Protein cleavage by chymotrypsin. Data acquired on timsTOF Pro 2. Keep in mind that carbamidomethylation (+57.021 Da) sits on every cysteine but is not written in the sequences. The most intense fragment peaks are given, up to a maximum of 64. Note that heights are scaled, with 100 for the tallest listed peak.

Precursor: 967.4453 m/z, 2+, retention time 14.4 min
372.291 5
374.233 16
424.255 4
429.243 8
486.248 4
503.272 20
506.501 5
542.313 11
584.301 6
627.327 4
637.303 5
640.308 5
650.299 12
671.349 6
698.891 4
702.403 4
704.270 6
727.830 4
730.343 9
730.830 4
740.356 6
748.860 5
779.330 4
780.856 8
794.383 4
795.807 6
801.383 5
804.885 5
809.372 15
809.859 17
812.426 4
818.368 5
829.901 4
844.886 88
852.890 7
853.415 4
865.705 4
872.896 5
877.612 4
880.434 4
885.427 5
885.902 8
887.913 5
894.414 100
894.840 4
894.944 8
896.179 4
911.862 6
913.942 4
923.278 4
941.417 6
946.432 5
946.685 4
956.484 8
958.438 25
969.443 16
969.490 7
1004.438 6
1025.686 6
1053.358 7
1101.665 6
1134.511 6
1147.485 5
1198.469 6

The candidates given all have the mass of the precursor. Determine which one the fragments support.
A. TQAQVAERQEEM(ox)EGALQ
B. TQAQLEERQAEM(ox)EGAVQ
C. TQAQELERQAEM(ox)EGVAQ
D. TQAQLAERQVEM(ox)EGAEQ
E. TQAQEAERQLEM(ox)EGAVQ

Final answer: B, TQAQLEERQAEM(ox)EGAVQ. Matched b and y ion counts: 2 for A, 11 for B, 9 for C, 5 for D and 7 for E.

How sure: 99%
Marked peaks: 542.313: b5+; 650.299: y6+; 671.349: b6+; 779.330: y7+; 780.856: b13++; 809.372: b14++; 844.886: b15++; 852.890: y15++; 885.427: b16-H2O++; 885.902: b16-NH3++; 894.414: b16++; 956.484: b8+; 958.438: precursor-H2O++; 1134.511: y10+